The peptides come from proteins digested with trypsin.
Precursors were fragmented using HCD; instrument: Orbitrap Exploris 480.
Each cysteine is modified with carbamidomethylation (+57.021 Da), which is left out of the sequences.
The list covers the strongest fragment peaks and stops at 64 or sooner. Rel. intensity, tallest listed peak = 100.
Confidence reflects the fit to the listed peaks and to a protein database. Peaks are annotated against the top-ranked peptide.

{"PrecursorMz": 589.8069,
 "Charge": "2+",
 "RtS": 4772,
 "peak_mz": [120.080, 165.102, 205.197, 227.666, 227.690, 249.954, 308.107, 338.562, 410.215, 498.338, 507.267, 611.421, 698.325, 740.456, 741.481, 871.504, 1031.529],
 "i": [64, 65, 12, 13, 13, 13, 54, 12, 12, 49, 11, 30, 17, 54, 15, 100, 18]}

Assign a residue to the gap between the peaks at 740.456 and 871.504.
Gap 131.048: methionine (M), residue mass 131.040.

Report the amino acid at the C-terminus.
Arginine, symbol R.

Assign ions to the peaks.
y4 = 498.338, y5 +L = 611.421, y6 +E = 740.456, y7 +M = 871.504, y8 +C = 1031.529, b2 +FC = 308.107, y8-H2O++ = 507.267, imm(F) = 120.080

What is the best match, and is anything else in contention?
FCMELPLLR [0.99]

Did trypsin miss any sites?
None present.